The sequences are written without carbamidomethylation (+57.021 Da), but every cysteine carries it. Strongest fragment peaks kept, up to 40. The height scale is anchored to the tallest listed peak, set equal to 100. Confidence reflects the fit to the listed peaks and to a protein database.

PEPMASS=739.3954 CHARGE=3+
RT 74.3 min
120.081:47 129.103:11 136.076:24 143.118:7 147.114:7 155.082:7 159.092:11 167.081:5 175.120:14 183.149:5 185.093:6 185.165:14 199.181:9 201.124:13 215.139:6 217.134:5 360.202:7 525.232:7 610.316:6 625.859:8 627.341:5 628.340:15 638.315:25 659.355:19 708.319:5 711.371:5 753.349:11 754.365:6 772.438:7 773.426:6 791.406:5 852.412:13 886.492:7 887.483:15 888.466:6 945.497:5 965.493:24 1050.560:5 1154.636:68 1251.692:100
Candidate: VIDPPDTNLPPGIN[Deamidated]LWLGQR (prob. 0.85)
PTMs: deamidation on N14 | Chemical formula: C101H158N26O30 | Theoretical neutral mass: 2215.1637 Da | Precursor error: +0.3 ppm | From protein: Protein kinase C-binding protein NELL1 (NELL1, Q92832) | Organism: Homo sapiens | Measured neutral mass: 2215.164 Da | Residues whose order the peaks leave open: V1-N8, P11-I13, W16-L17, G18-Q19
Ion assignments:
internal-PG 155.082
W immonium 159.092
y1 175.120
a2 185.165
y3 360.202
internal-PPDTN 525.232
internal-PPDTNL 638.315
y5 659.355
y6 772.438
b8 852.412
y7 887.483
b9 965.493
y19-NH3^2+ 1050.560
y10 1154.636
y11 1251.692

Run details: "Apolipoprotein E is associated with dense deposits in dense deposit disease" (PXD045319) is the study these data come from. The origin of the sample is Homo sapiens. Conditions of this sample: material: laser-microdissected glomeruli (FFPE kidney biopsy). Digestion was done with trypsin.